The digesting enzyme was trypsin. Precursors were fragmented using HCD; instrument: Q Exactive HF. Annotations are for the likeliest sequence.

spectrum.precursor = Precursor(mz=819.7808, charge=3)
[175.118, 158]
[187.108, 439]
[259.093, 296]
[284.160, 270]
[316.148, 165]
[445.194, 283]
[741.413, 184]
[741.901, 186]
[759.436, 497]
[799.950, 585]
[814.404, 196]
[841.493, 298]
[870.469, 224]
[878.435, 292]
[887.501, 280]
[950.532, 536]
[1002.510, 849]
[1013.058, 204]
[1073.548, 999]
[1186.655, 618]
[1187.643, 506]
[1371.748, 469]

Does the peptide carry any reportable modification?
Yes: carbamidomethylation on K11.

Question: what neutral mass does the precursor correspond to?
First m/z − 1.00728, then × 3: 2456.321 Da.

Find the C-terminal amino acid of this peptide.
R (arginine).

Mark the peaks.
175.118	y1
187.108	b2
259.093	int. EE
316.148	b3
445.194	b4
741.413	y7-18
741.901	y13-17^2+
759.436	y7
799.950	y14^2+
870.469	y8-17
887.501	y8
950.532	y17^2+
1002.510	y9
1073.548	y10
1186.655	y11
1371.748	y12

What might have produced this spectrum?
SVEEISTLVQK[Carbamidomethyl]LADQSGLDVIR
Assignment confidence: high, 85%
Runners-up: none in contention

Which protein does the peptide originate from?
Large ribosomal subunit protein mL43 (MRPL43, Q8N983), residues 93 to 114.

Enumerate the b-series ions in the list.
b2, b3 and b4.

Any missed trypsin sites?
Count: 0.